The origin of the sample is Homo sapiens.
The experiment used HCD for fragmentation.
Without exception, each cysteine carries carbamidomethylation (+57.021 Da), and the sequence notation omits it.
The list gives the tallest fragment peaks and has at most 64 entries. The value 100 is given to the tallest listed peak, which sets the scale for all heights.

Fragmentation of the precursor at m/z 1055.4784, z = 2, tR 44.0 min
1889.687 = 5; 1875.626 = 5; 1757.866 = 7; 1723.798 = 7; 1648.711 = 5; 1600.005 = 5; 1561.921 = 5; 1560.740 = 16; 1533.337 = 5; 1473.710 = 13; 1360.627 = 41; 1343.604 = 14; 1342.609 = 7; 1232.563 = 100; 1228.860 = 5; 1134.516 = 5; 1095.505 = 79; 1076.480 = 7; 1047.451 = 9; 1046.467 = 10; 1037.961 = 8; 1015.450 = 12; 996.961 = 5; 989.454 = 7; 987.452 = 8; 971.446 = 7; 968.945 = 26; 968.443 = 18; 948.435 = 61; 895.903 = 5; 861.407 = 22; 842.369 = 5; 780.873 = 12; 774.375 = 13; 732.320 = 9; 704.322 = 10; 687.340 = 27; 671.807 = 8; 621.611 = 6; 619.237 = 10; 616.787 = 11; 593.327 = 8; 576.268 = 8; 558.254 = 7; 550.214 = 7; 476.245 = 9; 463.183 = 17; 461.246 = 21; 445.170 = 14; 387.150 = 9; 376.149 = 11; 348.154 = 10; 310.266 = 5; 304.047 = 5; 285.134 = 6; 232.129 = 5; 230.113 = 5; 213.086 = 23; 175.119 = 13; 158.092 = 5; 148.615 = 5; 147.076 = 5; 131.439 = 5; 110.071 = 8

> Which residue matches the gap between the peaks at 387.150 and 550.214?
Measured gap 163.064 versus residue mass 163.063: a match to tyrosine (Y).

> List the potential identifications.
1) SSPDYSLQHFSSSPESQAR (prob. 0.99)

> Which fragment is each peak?
m/z 110.071: imm. H
m/z 147.076: a2
m/z 158.092: y1-17
m/z 175.119: y1
m/z 213.086: int(PD)
m/z 285.134: int(HF)
m/z 376.149: int(PDY)
m/z 387.150: b4
m/z 461.246: y4
m/z 463.183: int(SPDY)
m/z 550.214: b5
m/z 576.268: int(PDYSL)
m/z 616.787: y11^2
m/z 619.237: b6-18
m/z 671.807: y12-18^2
m/z 687.340: y6
m/z 704.322: int(PDYSLQ)
m/z 732.320: b7-18
m/z 774.375: y7
m/z 780.873: y14^2
m/z 861.407: y8
m/z 948.435: y9
m/z 968.443: y17^2
m/z 968.945: y17^2+i
m/z 987.452: a9
m/z 1015.450: b9
m/z 1046.467: p-18^2
m/z 1095.505: y10
m/z 1232.563: y11
m/z 1342.609: y12-18
m/z 1343.604: y12-17
m/z 1360.627: y12
m/z 1473.710: y13
m/z 1560.740: y14
m/z 1723.798: y15

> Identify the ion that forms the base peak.
The peak at m/z 1232.563 belongs to y11, i.e. the last 11 residues (HFSSSPESQAR), charge 1+.

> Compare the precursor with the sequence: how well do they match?
Calculated m/z: 1055.4772; error: +1.1 ppm.

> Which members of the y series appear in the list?
y1, y4, y6, y7, y8, y9, y10, y11, y12, y13, y14, y15 and y17.